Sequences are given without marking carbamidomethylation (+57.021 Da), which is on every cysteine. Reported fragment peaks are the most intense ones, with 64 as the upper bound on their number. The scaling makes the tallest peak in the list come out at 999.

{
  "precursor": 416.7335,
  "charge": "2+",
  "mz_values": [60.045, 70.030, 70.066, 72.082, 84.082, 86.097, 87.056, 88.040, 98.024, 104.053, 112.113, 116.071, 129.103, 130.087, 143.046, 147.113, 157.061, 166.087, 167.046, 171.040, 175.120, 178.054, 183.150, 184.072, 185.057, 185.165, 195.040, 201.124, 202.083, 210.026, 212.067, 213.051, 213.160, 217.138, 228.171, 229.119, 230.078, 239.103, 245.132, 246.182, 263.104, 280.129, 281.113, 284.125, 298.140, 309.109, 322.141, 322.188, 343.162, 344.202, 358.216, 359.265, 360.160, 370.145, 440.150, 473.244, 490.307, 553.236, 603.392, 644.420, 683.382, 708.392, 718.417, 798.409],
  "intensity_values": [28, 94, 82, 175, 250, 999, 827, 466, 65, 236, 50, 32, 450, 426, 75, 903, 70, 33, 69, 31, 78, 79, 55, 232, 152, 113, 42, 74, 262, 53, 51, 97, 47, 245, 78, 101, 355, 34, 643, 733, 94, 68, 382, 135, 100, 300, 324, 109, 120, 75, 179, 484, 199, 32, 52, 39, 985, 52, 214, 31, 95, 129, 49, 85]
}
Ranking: {"NDIMLVK": "50%", "NDLMLVK": "50%"}
These differ only by I and L, which have the same mass.
Ion assignments under the best match:
72.082  imm. V
84.082  imm. K-NH3
86.097  imm. L/I
87.056  a1+
88.040  imm. D
104.053  imm. M
129.103  y1-H2O+
130.087  y1-NH3+
147.113  y1+
185.165  internal-LV-CO
201.124  internal-DI-CO
202.083  a2+
212.067  b2-H2O+
213.051  b2-NH3+
213.160  internal-LV
217.138  internal-IM-CO
228.171  y2-H2O+
229.119  internal-DI
230.078  b2+
245.132  internal-IM
246.182  y2+
343.162  b3+
344.202  internal-MLV
358.216  internal-IML
359.265  y3+
360.160  internal-DIM
473.244  internal-DIML
490.307  y4+
603.392  y5+
718.417  y6+

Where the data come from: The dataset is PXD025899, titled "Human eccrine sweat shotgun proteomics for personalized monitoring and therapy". Sample: Homo sapiens. Cleavage enzyme: trypsin. These spectra were measured on Q Exactive Plus. Note that fragments of known charge are reported as if singly charged.